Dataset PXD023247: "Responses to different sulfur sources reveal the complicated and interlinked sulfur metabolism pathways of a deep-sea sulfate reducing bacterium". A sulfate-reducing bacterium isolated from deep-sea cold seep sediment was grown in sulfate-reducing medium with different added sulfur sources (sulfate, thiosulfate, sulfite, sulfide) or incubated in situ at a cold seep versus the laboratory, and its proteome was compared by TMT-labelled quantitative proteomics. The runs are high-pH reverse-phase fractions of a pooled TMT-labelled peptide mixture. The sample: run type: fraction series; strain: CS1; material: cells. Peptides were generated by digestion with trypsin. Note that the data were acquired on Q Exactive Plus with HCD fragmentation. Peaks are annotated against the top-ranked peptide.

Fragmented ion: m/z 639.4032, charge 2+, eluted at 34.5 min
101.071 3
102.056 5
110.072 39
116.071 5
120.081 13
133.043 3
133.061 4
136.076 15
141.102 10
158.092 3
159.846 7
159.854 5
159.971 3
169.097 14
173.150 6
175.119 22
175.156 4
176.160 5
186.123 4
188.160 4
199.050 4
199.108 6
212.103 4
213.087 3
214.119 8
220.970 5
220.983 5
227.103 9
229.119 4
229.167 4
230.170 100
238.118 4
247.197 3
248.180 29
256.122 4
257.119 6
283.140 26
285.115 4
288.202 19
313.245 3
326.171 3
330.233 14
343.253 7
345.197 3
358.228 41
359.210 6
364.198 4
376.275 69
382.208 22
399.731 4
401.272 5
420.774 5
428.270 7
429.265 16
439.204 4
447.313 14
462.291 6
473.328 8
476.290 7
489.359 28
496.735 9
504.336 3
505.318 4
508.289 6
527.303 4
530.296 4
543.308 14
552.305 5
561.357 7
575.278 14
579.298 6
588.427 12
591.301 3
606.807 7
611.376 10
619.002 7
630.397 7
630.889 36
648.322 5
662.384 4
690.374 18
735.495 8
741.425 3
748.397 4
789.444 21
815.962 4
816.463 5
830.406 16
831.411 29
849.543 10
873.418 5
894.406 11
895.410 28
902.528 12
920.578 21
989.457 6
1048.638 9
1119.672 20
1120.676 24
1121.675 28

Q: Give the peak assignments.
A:
376.275	y1 +K[TMT6plex]
489.359	y2 +L
588.427	y3 +V
735.495	y4 +F
849.543	y5 +N
920.578	y6 +A
358.228	b1 +[TMT6plex]-Q
429.265	b2 +A
543.308	b3 +N
690.374	b4 +F
789.444	b5 +V
902.528	b6 +L
330.233	a1
401.272	a2
662.384	a4
630.397	p-H2O(2+)
630.889	p-NH3(2+)
101.071	Imm-Q
120.081	Imm-F
230.170	cleaved tag

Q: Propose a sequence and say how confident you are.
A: [TMT6plex]-QANFVLK[TMT6plex]
Confidence: firm

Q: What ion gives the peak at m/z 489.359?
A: At m/z 489.359 the ion is y2, which denotes the last 2 residues (LK), charge 1+.

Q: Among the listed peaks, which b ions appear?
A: b1, b2, b3, b4, b5 and b6.

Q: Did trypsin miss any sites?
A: There are none.

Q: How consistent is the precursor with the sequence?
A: The calculated value is m/z 639.4027, and the resulting error is +0.7 ppm.